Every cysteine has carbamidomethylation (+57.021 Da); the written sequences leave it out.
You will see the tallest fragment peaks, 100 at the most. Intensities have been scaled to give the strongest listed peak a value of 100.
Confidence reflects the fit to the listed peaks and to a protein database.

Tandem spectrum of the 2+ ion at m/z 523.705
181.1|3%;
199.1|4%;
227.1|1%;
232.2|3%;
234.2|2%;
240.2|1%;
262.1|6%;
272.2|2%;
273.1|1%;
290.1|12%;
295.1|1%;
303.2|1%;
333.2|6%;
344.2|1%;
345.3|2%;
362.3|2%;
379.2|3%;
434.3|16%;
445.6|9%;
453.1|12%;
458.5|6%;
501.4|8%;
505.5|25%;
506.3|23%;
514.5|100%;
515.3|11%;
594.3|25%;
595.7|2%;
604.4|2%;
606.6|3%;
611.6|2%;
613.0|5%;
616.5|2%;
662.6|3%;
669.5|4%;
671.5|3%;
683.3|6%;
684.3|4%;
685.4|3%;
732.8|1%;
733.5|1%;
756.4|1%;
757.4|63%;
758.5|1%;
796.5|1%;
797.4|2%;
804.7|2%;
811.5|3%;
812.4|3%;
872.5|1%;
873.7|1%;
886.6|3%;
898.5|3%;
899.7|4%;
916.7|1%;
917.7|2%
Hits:
#1 CEYCTTGR - 0.99
PTMs: only the fixed ones
Calculated mass: 1045.3957 Da
Intensity explained: 60%
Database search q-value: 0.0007
Species: Staphylococcus aureus
Order taken from the database: C1-E2, G7-R8
Fragment assignments: 232.2 -> y2, 262.1 -> a2, 272.2 -> b2-H2O, 290.1 -> b2, 333.2 -> y3, 379.2 -> y6^2, 434.3 -> y4, 453.1 -> b3, 514.5 -> precursor-H2O^2, 594.3 -> y5, 757.4 -> y6, 758.5 -> y6 isotope

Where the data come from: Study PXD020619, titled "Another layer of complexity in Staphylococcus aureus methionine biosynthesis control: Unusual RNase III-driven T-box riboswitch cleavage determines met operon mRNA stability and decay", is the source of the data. The specimen is from Staphylococcus aureus subsp. aureus str. Newman. Sample details: strain: Newman; material: cells; medium: chemically defined medium without methionine; treatment: methionine addition after methionine deprivation; dose: 10 mM methionine. Digestion protease: trypsin. Fragment m/z values are accurate only to about 0.5.